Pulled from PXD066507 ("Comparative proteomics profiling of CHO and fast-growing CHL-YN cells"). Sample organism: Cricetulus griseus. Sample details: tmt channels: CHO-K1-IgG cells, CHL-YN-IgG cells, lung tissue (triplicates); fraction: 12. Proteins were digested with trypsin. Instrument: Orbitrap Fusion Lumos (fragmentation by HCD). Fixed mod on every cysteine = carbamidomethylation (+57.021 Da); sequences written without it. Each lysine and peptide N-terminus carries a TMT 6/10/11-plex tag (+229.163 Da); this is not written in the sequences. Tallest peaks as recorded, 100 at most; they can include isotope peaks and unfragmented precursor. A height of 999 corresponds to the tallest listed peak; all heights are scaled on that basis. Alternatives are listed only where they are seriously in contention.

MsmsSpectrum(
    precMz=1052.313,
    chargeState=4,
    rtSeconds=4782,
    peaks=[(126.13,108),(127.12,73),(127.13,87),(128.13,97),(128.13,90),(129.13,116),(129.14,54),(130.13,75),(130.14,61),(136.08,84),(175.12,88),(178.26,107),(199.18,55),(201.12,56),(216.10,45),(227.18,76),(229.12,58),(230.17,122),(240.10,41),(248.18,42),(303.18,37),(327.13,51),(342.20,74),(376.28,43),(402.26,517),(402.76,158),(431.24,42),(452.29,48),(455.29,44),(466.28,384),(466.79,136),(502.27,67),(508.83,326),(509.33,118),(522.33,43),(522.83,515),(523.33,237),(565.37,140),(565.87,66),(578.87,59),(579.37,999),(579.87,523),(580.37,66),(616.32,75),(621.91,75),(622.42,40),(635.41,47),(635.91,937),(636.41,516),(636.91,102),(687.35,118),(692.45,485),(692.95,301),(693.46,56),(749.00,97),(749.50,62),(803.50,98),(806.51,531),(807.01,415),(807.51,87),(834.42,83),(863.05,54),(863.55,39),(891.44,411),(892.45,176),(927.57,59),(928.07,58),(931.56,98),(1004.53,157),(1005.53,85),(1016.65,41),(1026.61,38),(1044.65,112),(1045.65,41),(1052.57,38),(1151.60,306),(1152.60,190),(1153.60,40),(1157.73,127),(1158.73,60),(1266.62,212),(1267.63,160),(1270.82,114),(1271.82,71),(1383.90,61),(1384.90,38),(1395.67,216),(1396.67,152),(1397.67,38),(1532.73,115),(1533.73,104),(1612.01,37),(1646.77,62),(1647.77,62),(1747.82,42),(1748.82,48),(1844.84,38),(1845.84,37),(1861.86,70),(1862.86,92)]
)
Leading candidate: TKDQILLLIDIEQSYINTNHEDFIGFANAQQR
Assignment confidence: 0.99
Could also be: none in contention
Chemical formula: C182[13C]8H299N47[15N]2O58; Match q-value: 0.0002; Neutral mass: 4205.223 Da
Peak annotations: 175.12 y1, 303.18 y2, 431.24 y3, 502.27 y4, 616.32 y5, 687.35 y6, 834.42 y7, 891.44 y8, 1004.53 y9, 1151.60 y10, 1266.62 y11, 1395.67 y12, 1532.73 y13, 1646.77 y14, 1747.82 y15, 1861.86 y16, 803.50 b3, 402.26 b3++, 931.56 b4, 466.28 b4++, 1044.65 b5, 522.83 b5++, 1157.73 b6, 579.37 b6++, 1270.82 b7, 635.91 b7++, 1383.90 b8, 692.45 b8++, 749.00 b9++, 1612.01 b10, 806.51 b10++, 863.05 b11++, 927.57 b12++, 1844.84 y16-NH3, 1026.61 b14-NH3++, 1016.65 a5, 199.18 internal IL-CO, 201.12 internal ID-CO, 216.10 internal QS, 227.18 internal IL, 229.12 internal ID, 342.20 internal LID, 455.29 internal LLID, 136.08 Imm-Y, 230.17 cleaved tag, 126.13 reporter, 127.12 reporter, 127.13 reporter, 128.13 reporter, 128.13 reporter, 129.13 reporter, 129.14 reporter, 130.13 reporter, 130.14 reporter, 402.76 b3++ M+1, 466.79 b4++ M+1, 523.33 b5++ M+1, 579.87 b6++ M+1, 580.37 b6++ M+2, 636.41 b7++ M+1, 636.91 b7++ M+2, 692.95 b8++ M+1, 693.46 b8++ M+2, 749.50 b9++ M+1, 807.01 b10++ M+1, 807.51 b10++ M+2, 863.55 b11++ M+1, 892.45 y8 M+1, 928.07 b12++ M+1, 1005.53 y9 M+1, 1045.65 b5 M+1, 1152.60 y10 M+1, 1153.60 y10 M+2, 1158.73 b6 M+1, 1267.63 y11 M+1, 1271.82 b7 M+1, 1384.90 b8 M+1, 1396.67 y12 M+1, 1397.67 y12 M+2, 1533.73 y13 M+1, 1647.77 y14 M+1, 1748.82 y15 M+1, 1845.84 y16-NH3 M+1, 1862.86 y16 M+1